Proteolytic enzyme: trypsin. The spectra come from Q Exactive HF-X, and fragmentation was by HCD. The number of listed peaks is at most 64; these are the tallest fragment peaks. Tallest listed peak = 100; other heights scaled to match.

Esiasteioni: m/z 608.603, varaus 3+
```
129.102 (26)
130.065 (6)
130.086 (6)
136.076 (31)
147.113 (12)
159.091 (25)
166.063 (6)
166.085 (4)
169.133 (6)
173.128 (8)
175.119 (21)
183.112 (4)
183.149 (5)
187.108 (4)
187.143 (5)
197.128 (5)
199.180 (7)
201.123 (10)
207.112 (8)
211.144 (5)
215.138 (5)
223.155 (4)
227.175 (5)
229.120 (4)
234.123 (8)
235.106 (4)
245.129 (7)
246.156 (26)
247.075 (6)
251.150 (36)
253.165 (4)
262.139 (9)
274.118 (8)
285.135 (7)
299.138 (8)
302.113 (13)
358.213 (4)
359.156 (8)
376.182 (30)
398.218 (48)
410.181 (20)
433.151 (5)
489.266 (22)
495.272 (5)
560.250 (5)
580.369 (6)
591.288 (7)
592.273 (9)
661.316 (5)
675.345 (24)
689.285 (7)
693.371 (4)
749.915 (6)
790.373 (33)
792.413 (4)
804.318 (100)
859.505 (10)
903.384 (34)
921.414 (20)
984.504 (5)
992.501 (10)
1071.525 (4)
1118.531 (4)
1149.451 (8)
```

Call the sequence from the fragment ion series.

Since the precursor at m/z 608.603 has charge 3+, its neutral mass is 1822.787 Da.

y-ion ladder, read starting at the C-terminus, from H2O plus a proton (19.018):
y1 147.113: +128.095 = K
y2 262.139: +115.026 = D
y3 376.182: +114.043 = N
y4 489.266: +113.084 = L/I
y5 675.345: +186.079 = W
y6 790.373: +115.028 = D
y7 921.414: +131.041 = M
MH+ minus the last y ion: 902.38 = a stretch that the mass alone does not identify

b ladder (N-terminus first), start = proton (1.007):
b(n) 560.250: +559.243 = a stretch that the mass alone does not identify
b(n) 689.285: +129.035 = E
b(n) 804.318: +115.033 = D
b(n) 903.384: +99.066 = V
b(n) 1149.451: +246.067 = a mass that would fit D + M

Sequence with mass gaps: <gap 559.243>EDVMDWLNDK. Leu and Ile weigh the same, so both are written L.

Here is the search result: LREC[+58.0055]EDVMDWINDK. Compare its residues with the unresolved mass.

559.243: LREC[+58.0055], 559.242 by calculation
The whole peptide comes to 1822.787 Da, against 1822.787 measured.

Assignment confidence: confident, 99%
Ion assignments: 129.10 = y1-H2O | 130.09 = y1-NH3 | 147.11 = y1 | 159.09 = immonium W | 247.08 = MD internal | 253.17 = b2-NH3 | 262.14 = y2 | 274.12 = DW-CO internal | 302.11 = DW internal | 359.16 = y3-NH3 | 376.18 = y3 | 433.15 = MDW internal | 489.27 = y4 | 560.25 = b4 | 675.35 = y5 | 689.29 = b5 | 790.37 = y6 | 804.32 = b6 | 903.38 = b7 | 921.41 = y7 | 1149.45 = b9